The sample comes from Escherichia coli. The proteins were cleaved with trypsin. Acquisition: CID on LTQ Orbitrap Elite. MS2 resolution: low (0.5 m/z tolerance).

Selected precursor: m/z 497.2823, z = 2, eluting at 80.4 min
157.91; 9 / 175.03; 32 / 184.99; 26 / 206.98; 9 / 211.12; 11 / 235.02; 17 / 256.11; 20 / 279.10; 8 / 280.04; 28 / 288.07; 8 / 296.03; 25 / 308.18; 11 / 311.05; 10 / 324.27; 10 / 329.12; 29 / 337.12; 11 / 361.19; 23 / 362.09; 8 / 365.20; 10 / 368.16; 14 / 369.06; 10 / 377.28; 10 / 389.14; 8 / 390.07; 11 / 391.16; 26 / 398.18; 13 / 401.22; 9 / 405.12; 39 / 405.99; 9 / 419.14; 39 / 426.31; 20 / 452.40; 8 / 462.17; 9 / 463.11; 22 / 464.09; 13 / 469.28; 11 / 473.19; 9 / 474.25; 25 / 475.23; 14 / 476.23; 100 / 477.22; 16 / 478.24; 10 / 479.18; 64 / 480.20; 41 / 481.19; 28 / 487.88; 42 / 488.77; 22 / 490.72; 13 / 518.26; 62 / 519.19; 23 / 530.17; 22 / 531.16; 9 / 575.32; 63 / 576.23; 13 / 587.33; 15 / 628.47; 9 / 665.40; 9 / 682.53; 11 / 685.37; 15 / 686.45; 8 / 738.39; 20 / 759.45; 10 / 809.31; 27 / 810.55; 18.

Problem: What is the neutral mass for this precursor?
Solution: 992.550 Da = 2 × (m/z − 1.00728).

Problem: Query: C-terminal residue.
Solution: Arginine (R)

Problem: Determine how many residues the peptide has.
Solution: Number of residues: 9.

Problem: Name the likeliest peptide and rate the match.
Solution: LAAYVFPGR [0.99]

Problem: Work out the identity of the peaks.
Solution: y1 at 175.03 | y3 at 329.12 | y4 at 476.23 | y5 at 575.32 | y5++ at 288.07 | y6 at 738.39 | y7 at 809.31 | y7++ at 405.12 | b2 at 184.99 | b3 at 256.11 | b4 at 419.14 | b5 at 518.26 | b6 at 665.40 | precursor-H2O++ at 487.88 | y4 13C at 477.22 | b5 13C at 519.19 | y5 13C at 576.23

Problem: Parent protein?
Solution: Probable zinc protease PqqL (pqqL, P31828), residues 489 to 497.

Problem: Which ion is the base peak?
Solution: m/z 476.23 is due to y4, that is, the last 4 residues (FPGR), charge 1+.

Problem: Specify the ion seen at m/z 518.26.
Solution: The ion observed at m/z 518.26 is b5. It represents the first 5 residues (LAAYV), charge 1+.